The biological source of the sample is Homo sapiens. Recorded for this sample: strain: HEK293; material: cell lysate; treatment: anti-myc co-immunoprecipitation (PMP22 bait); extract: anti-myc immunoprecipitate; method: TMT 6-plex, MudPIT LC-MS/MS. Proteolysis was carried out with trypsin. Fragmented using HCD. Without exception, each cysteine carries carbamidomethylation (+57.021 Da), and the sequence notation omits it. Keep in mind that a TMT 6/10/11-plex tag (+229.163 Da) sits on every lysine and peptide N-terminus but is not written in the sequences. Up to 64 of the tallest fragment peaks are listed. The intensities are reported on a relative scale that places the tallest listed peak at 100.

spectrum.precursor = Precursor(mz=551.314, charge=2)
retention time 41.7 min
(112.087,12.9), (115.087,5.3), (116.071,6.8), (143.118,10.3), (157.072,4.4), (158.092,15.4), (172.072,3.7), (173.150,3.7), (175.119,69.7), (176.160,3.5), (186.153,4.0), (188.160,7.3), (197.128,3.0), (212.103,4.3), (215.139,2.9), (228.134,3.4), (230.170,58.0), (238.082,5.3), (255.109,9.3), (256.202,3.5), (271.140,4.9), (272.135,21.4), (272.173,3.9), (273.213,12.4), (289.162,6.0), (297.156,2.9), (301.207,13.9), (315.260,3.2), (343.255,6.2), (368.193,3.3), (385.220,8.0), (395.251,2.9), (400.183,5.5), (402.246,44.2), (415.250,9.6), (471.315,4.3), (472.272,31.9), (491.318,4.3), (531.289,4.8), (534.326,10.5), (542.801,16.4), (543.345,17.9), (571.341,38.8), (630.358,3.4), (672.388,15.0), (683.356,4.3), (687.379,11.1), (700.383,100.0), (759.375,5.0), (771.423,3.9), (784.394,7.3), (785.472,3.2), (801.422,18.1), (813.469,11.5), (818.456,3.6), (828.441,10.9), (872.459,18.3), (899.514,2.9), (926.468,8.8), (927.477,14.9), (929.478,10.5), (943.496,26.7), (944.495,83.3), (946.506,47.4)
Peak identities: {"immonium R-NH3": 112.087, "y1-NH3+": 158.092, "NG internal": 172.072, "y1+": 175.119, "IN internal": 228.134, "whole tag": 230.170, "NGV internal": 271.140, "y2-NH3+": 272.135, "a1+": 273.213, "y2+": 289.162, "b1+": 301.207, "y3-NH3+": 385.220, "NGVE internal": 400.183, "y3+": 402.246, "b2+": 415.250, "b3+": 472.272, "y4+": 531.289, "precursor-NH3++": 542.801, "a4+": 543.345, "b4+": 571.341, "y5+": 630.358, "a5+": 672.388, "b5-NH3+": 683.356, "y6+": 687.379, "b5+": 700.383, "y7-NH3+": 784.394, "a6+": 785.472, "y7+": 801.422, "b6+": 813.469}
Putative IDs:
- ANGVEINR	99%
Modifications: only the fixed ones
Elemental formula: C43[13C]4H81N14[15N]O15
Calculated mass: 1100.6141 Da
Bond coverage: 7 of 7
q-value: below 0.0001
Protein: Pre-mRNA-processing factor 6 (PRPF6, O94906)
Position in protein: 496-503
Organism: Homo sapiens
Precursor neutral mass: 1100.613 Da
Residues whose order the peaks leave open: none